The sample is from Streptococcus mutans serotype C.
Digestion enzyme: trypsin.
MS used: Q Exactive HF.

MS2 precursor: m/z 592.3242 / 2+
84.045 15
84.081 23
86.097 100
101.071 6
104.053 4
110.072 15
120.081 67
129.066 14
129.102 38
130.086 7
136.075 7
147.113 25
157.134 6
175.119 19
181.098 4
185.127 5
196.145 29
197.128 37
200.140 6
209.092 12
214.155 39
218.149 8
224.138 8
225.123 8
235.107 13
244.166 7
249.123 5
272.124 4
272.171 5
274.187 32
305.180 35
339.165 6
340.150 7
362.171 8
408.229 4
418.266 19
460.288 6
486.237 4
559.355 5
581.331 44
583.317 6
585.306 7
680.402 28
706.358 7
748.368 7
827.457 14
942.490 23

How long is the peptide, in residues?
Number of residues: 10.

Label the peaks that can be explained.
147.113 (y1 +K), 218.149 (y2 +A), 305.180 (y3 +S), 418.266 (y4 +L), 581.331 (y5 +Y), 680.402 (y6 +V), 827.457 (y7 +F), 942.490 (y8 +D), 129.102 (y1-H2O), 130.086 (y1-NH3), 200.140 (y2-H2O), 224.138 (b2-H2O), 225.123 (b2-NH3), 339.165 (b3-H2O), 340.150 (b3-NH3), 486.237 (b4-H2O), 585.306 (b5-H2O), 748.368 (b6-H2O), 101.071 (a1), 214.155 (a2), 583.317 (precursor-H2O^2), 362.171 (DFV internal), 84.045 (Imm-Q-NH3), 84.081 (Imm-K-NH3), 86.097 (Imm-L/I), 120.081 (Imm-F), 136.075 (Imm-Y)

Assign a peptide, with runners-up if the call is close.
QIDFVYLSAK (confidence 99%)

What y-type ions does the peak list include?
y1, y2, y3, y4, y5, y6, y7 and y8.

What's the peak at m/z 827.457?
The signal at m/z 827.457 corresponds to y7, namely the last 7 residues (FVYLSAK), charge 1+.

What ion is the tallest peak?
That's Imm-L/I at m/z 86.097, in other words the immonium ion of leucine or isoleucine.